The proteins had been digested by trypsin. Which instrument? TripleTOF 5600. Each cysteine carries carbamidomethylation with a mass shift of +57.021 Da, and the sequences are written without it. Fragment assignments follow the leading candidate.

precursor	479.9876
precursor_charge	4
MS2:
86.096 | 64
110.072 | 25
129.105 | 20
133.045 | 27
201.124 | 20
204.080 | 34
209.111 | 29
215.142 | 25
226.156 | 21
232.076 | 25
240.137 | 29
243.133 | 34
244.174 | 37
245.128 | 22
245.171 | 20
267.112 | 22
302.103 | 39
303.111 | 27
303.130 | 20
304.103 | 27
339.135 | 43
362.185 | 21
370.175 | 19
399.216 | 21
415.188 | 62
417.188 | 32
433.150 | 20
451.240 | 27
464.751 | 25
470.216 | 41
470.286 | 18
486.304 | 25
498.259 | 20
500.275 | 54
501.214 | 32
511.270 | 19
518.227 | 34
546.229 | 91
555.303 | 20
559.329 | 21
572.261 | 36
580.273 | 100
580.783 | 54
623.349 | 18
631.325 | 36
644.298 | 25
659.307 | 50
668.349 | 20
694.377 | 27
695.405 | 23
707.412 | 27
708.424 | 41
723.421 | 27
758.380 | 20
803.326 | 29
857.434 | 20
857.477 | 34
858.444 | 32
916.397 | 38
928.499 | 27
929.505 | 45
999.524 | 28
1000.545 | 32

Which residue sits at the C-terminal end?
Lysine, K.

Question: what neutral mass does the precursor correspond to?
From (m/z − 1.00728) × 4 we get 1915.921 Da.

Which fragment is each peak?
[(580.273, "y10^2"), (546.229, "b5"), (86.096, "L/I immonium"), (415.188, "b4"), (500.275, "y9^2"), (659.307, "b6"), (243.133, "b2"), (518.227, "a5"), (501.214, "internal-YAHE"), (999.524, "y9"), (928.499, "y8"), (303.111, "internal-CAA"), (694.377, "y6"), (133.045, "C(cam) immonium"), (464.751, "y8^2"), (110.072, "H immonium"), (215.142, "a2"), (226.156, "y2-H2O"), (758.380, "b7"), (623.349, "y5")]

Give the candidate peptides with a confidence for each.
#1 IEGDMIVCAAYAHELPK - 0.99